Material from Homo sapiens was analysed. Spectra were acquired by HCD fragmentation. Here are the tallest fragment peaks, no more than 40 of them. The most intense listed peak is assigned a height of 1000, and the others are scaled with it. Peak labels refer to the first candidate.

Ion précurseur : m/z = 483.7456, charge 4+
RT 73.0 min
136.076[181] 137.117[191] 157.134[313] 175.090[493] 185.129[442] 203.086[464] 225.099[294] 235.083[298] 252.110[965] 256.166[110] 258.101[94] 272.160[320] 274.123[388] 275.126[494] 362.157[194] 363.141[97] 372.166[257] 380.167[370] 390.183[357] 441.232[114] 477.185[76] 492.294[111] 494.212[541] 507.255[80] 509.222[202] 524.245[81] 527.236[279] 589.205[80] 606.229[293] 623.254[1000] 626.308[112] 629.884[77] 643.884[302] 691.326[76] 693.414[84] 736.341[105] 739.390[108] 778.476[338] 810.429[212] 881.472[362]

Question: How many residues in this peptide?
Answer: Residue count: 17.

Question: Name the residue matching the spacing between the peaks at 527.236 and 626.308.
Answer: Delta = 99.072; match: valine (V) (residue mass 99.068).

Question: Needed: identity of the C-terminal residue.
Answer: F, phenylalanine.

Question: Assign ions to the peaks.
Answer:
390.183	y3 +HSF
527.236	y4 +H
626.308	y5 +V
739.390	y6 +L
810.429	y7 +A
881.472	y8 +A
441.232	y8++
252.110	b2 +NH
380.167	b3 +Q
494.212	b4 +N
623.254	b5 +E
736.341	b6 +I
372.166	y3-H2O
509.222	y4-H2O
235.083	b2-NH3
362.157	b3-H2O
363.141	b3-NH3
477.185	b4-NH3
606.229	b5-NH3
157.134	IA-CO internal
175.090	AM-CO internal
185.129	IA internal
203.086	AM internal
225.099	HS internal
256.166	AAL internal
274.123	AMA internal
275.126	HH internal

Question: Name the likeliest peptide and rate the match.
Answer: {"NHQNEIIAMAALVHHSF": "very strong"}

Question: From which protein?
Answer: DNA polymerase alpha catalytic subunit (POLA1, P09884), residues 552 to 568.

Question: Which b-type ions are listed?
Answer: b2, b3, b4, b5 and b6.

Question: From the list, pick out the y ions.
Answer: y3, y4, y5, y6, y7 and y8.

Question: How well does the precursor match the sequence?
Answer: By calculation the m/z is 483.7441, which means an error of +3.1 ppm.